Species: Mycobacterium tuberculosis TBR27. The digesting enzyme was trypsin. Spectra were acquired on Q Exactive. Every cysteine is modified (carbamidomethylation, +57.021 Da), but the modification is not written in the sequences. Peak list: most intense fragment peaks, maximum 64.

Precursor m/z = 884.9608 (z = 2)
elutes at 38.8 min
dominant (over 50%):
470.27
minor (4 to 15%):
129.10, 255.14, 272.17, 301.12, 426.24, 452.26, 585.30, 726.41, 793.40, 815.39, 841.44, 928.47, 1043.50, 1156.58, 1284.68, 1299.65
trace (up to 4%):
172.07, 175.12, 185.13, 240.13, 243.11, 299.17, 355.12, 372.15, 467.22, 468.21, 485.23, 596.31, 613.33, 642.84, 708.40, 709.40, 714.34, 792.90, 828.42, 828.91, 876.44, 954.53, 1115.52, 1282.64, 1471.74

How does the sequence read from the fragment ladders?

Charge 2+ and m/z 884.9608 put the neutral mass of the precursor at 1767.907 Da.

y ions, from the C-terminus, starting at water plus a proton (19.018):
y1 175.12: +156.10 = R
y2 272.17: +97.05 = P
y4 470.27: +198.10 = tentatively P + T, order unknown
y5 585.30: +115.03 = D
y6 714.34: +129.04 = E
y7 815.39: +101.05 = T
y8 928.47: +113.08 = L/I
y9 1043.50: +115.03 = D
y10 1156.58: +113.08 = L/I
y11 1284.68: +128.10 = K
Whole peptide (MH+) minus the last y ion: 484.23 = a gap, left open

b series (read from the N-terminus; start 1.007, a proton):
b2 185.13: +184.12 = tentatively A + L/I, order unknown
b3 299.17: +114.04 = N
b ion 485.23: +186.06 = tentatively W, or A + D, or E + G, order unknown
b ion 613.33: +128.10 = K
b ion 726.41: +113.08 = L/I
b ion 841.44: +115.03 = D
b ion 954.53: +113.09 = L/I
b ion 1299.65: +345.12 = a gap, left open

Reading, N- to C-terminus: [184.12 Da]N[186.06 Da]KLDLTED[198.10 Da]PR (unresolved stretches are given as masses). L = Leu or Ile.

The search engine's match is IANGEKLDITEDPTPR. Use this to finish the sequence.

- IA: calculated 184.121, observed 184.12
- GE: calculated 186.064, observed 186.06
- PT: calculated 198.100, observed 198.10
The peptide's calculated mass is 1767.900 Da.

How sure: confident, 99%
Explained peaks:
* 172.07 = int. NG
* 175.12 = y1
* 185.13 = b2
* 243.11 = int. ANG
* 255.14 = y2-NH3
* 272.17 = y2
* 299.17 = b3
* 301.12 = int. NGE
* 372.15 = int. ANGE
* 452.26 = y4-H2O
* 467.22 = b5-H2O
* 468.21 = b5-NH3
* 470.27 = y4
* 485.23 = b5
* 585.30 = y5
* 596.31 = b6-NH3
* 613.33 = b6
* 642.84 = y11++
* 708.40 = b7-H2O
* 714.34 = y6
* 726.41 = b7
* 792.90 = y14++
* 793.40 = y14++ isotope
* 815.39 = y7
* 828.42 = y15++
* 828.91 = y15++ isotope
* 841.44 = b8
* 876.44 = prec-NH3++
* 928.47 = y8
* 954.53 = b9
* 1043.50 = y9
* 1156.58 = y10
* 1284.68 = y11
* 1299.65 = b12